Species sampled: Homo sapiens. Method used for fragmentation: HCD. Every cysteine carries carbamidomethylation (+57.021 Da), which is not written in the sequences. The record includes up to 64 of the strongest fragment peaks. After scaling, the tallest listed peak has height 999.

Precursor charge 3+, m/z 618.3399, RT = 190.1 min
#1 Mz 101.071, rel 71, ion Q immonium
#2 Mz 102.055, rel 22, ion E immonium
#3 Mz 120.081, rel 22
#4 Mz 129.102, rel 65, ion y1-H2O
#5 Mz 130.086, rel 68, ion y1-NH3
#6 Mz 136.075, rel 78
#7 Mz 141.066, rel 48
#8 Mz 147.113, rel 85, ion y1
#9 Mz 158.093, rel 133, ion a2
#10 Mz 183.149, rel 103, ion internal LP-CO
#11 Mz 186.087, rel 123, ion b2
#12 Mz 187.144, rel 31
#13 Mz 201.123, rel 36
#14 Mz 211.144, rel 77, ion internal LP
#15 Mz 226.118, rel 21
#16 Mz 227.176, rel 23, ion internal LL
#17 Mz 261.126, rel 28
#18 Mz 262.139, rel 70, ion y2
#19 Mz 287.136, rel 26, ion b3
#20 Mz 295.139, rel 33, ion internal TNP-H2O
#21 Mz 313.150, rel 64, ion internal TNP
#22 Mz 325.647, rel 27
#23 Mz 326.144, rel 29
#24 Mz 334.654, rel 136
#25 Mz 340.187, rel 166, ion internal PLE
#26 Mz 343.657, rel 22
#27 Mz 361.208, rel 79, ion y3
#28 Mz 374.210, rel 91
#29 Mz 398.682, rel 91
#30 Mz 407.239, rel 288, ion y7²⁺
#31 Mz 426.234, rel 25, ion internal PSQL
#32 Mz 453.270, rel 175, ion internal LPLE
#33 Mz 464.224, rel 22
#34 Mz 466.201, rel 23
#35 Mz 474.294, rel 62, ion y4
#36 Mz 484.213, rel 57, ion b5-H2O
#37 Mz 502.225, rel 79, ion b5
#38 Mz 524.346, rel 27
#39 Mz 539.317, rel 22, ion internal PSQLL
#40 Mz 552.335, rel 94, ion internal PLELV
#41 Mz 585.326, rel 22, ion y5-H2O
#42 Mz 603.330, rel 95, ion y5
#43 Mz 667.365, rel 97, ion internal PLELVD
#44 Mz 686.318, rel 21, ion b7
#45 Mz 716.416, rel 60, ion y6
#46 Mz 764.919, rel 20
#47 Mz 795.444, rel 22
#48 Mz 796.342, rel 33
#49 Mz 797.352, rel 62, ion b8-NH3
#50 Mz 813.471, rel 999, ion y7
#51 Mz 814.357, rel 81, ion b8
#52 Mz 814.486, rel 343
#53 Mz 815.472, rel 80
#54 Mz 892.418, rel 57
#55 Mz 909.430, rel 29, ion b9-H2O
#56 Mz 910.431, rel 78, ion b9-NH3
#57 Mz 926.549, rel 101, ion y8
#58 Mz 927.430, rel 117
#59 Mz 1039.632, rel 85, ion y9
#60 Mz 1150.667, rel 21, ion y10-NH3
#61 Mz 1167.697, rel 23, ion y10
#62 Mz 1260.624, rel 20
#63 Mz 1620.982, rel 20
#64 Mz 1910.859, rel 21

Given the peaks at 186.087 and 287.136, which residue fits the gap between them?
The spacing comes out at 101.049. That corresponds to threonine (T), residue mass 101.048.

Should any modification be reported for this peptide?
None.

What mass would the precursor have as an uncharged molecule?
Result 1851.998 Da; calc: (m/z − 1.00728) × 3.

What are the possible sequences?
1) NATTNPSQLLPLELVDK 99%

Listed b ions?
b2, b3, b5, b7 and b8.

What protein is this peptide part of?
U6 snRNA-associated Sm-like protein LSm5 (LSM5, Q9Y4Y9), residues 4 to 20.